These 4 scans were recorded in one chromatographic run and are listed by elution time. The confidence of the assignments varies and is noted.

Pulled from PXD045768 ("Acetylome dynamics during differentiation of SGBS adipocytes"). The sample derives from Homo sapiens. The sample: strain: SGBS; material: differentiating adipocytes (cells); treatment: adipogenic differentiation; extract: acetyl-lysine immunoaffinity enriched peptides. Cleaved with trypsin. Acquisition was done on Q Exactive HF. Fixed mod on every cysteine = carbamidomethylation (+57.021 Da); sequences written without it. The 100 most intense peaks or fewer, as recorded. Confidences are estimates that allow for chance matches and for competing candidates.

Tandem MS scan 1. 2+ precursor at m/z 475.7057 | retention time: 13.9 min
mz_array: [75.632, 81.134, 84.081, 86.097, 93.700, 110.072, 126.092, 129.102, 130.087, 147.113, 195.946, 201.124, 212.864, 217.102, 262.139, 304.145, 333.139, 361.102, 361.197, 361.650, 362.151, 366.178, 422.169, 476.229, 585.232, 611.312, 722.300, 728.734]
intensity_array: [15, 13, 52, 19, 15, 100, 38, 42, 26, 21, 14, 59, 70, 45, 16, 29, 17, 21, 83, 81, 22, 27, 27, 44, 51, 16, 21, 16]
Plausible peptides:
1. DLHYCDK (prob. 99%)
Assignments:
- immonium H, 110.072
- y5++, 361.650
- a2, 201.124
- immonium K-NH3, 84.081
- y4, 585.232
- y1-H2O, 129.102
- y3, 422.169
- b3, 366.178
- y1-NH3, 130.087
- y5++ M+1, 362.151
- y5, 722.300
- y1, 147.113
- immonium L/I, 86.097
- y2, 262.139

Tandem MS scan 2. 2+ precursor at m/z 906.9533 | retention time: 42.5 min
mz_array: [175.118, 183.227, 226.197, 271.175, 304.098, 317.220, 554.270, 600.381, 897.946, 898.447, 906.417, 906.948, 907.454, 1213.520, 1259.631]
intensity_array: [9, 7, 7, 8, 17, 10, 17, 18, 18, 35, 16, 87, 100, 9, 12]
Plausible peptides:
1. RPANDFNPDADAK[Acetyl]ALR (prob. 60%)
Assignments:
- precursor++ M+1, 907.454
- precursor++, 906.948
- precursor-H2O++ M+1, 898.447
- precursor-H2O++, 897.946
- y5, 600.381
- b5, 554.270
- y11, 1259.631
- y1, 175.118
- b11, 1213.520
- y2-NH3, 271.175

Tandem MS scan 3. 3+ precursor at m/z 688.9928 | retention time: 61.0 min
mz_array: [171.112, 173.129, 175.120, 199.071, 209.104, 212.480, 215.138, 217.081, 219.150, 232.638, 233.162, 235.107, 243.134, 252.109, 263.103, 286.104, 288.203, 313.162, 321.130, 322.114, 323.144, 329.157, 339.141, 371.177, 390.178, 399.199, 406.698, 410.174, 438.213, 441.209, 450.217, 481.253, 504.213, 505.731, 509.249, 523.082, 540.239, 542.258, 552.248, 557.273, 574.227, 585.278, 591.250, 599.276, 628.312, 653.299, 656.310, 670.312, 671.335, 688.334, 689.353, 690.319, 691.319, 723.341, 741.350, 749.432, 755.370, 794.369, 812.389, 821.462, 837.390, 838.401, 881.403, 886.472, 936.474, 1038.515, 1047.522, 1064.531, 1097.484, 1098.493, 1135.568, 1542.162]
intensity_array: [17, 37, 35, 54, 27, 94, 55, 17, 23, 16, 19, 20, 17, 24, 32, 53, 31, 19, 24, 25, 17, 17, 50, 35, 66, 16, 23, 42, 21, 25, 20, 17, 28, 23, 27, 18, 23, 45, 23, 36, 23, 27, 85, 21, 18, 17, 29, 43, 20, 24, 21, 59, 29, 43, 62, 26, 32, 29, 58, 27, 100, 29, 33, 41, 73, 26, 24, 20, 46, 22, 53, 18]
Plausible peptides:
1. TPSGQAGAAASESLFVSNHAY (prob. 85%)
Assignments:
- y7, 837.390
- y5, 591.250
- y3, 390.178
- b9, 741.350
- b10, 812.389
- SNH internal, 339.141
- b13-H2O, 1097.484
- b6, 542.258
- b8, 670.312
- b9-H2O, 723.341
- SNHA internal, 410.174
- b11-H2O, 881.403
- b10-H2O, 794.369
- y4, 504.213
- PSGQA internal, 441.209
- SNH-H2O internal, 321.130
- y5-NH3, 574.227
- b13-H2O M+1, 1098.493
- b7, 599.276
- y2-H2O, 235.107
- b8-NH3, 653.299
- NHA internal, 323.144
- a2, 171.112

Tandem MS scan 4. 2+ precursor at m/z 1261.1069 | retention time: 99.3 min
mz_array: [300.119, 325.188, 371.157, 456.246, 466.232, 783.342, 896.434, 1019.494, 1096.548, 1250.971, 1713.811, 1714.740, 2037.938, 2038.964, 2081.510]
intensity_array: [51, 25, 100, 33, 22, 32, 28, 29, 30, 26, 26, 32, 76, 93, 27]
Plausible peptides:
1. SPDAIPGK[Acetyl]WTSQDSLLGMEFSGR (prob. 90%)
Assignments:
- b4, 371.157
- y18, 2037.938
- b3, 300.119
- y7, 783.342
- y10, 1096.548
- y18++, 1019.494
- y8, 896.434
- y15, 1713.811
- PGK[Acetyl] internal, 325.188
- y4, 466.232